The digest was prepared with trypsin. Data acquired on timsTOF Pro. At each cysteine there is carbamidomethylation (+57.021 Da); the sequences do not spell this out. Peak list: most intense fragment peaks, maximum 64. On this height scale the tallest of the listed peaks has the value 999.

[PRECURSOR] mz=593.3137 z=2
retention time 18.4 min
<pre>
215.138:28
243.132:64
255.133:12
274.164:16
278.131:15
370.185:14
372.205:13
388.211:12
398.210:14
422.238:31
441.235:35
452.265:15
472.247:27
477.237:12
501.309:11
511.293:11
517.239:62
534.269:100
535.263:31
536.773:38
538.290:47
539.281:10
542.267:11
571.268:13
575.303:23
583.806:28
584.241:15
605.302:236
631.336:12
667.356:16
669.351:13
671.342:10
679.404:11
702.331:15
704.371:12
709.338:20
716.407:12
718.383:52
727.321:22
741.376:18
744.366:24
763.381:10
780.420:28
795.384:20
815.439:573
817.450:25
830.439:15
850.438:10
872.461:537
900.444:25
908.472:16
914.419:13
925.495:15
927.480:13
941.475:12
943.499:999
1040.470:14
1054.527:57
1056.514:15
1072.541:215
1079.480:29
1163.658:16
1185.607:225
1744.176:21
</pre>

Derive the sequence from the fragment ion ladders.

The precursor appears at m/z 593.3137 with charge 2+; its neutral mass is 1184.613 Da.

Series: y; read from: C-terminus; start: water plus a proton (19.018):
y(n) 534.269: +515.251 = an unassigned stretch
y(n) 605.302: +71.033 = A
y(n) 718.383: +113.081 = L/I
y(n) 815.439: +97.056 = P
y(n) 872.461: +57.022 = G
y(n) 943.499: +71.038 = A
y(n) 1072.541: +129.042 = E
Spacing between the final y ion and MH+: 113.08 = L/I

Start at 1.007 (a proton) and follow the b series from the N-terminus:
b2 243.132: +242.125 = a gap that could be E + L/I, or K + N
b(n) 780.420: +537.288 = an unassigned stretch
b(n) 908.472: +128.052 = Q
Difference between MH+ less water and the last b ion: 259.14 = a gap that could be K + M

From b 780.420, y 534.269 and the neutral mass: 128.06 = Q

Together the steps give LEAGPLAQQ[259.14 Da], with each open stretch written as its mass. L stands for leucine or isoleucine, which have the same mass.

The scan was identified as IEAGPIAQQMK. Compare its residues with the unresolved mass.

Gap 259.14 -> MK (259.135)
Its calculated mass is 1184.622 Da, and the precursor gives 1184.613.

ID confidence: confident, 99%
Annotated peaks: 943.499 (y9) | 815.439 (y7) | 872.461 (y8) | 605.302 (y5) | 1072.541 (y10) | 534.269 (y4) | 243.132 (b2) | 517.239 (y4-NH3) | 1054.527 (y10-H2O) | 718.383 (y6) | 536.773 (y10^2) | 780.420 (b8) | 215.138 (a2) | 472.247 (y9^2) | 908.472 (b9)